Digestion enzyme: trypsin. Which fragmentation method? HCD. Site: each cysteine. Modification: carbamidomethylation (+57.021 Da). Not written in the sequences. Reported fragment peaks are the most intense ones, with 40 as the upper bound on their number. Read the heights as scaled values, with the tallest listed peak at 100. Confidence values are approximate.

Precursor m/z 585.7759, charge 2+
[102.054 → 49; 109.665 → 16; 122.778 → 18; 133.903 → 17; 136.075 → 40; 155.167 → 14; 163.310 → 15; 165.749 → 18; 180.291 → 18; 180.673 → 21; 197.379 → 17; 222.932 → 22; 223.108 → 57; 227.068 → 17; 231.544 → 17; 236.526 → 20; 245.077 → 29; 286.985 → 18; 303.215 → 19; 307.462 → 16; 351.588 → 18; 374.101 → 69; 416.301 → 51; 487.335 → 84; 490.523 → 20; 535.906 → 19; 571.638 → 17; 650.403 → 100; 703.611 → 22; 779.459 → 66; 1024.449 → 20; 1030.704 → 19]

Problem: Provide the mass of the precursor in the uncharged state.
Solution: Computed: 1169.537 Da. Method: (m/z − 1.00728) × 2.

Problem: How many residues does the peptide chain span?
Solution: Residue count: 9.

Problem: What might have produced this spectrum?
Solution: EDM[Oxidation]EYALRK (very high)

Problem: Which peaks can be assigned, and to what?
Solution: 303.215 y2; 416.301 y3; 487.335 y4; 650.403 y5; 779.459 y6; 245.077 b2; 1024.449 b8; 227.068 b2-H2O; 374.101 b3-H2O; 102.054 a1; 136.075 Imm-Y

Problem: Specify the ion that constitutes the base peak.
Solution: It is y5 at m/z 650.403: the last 5 residues (YALRK), charge 1+.

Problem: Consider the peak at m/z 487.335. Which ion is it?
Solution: Ion: y4. m/z: 487.335. Corresponds to the last 4 residues (ALRK), charge 1+.